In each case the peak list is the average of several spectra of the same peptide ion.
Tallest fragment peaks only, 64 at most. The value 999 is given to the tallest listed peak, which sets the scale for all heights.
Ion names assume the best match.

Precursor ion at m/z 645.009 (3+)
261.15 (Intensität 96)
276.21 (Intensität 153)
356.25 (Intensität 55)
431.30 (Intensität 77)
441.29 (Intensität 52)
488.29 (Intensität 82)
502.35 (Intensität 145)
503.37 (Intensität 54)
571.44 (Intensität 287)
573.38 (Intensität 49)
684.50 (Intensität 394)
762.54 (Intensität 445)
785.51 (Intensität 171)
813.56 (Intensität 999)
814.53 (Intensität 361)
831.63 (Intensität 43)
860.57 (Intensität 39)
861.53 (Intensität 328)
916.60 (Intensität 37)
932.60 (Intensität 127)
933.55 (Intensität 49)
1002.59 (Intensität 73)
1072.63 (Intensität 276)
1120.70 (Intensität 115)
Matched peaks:
- y2 +EK, 276.21
- y4 +LI, 502.35
- y6 +EM, 762.54
- y7 +V, 861.53
- y7++, 431.30
- y8 +A, 932.60
- y10 +MG, 1120.70
- y16++, 916.60
- b5, 571.44
- b6 +L, 684.50
- b7 +E, 813.56
- b10 +MGA, 1072.63
- b4-NH3, 441.29
- a7, 785.51
- y4 isotope, 503.37
- b7 isotope, 814.53
- y8 isotope, 933.55
Sequence: TRAELLEMGAVEMLIEK, 99%
Modifications: none; Formula: C83H145N21O27S2; Theoretical neutral mass: 1932.0060 Da; Residues the ladder does not order: R2-L5, M8-G9, E12-M13, E16-K17

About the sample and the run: The sample was obtained from Zea mays. Frag. method: HCD. MS2 resolution: low (0.5 m/z tolerance).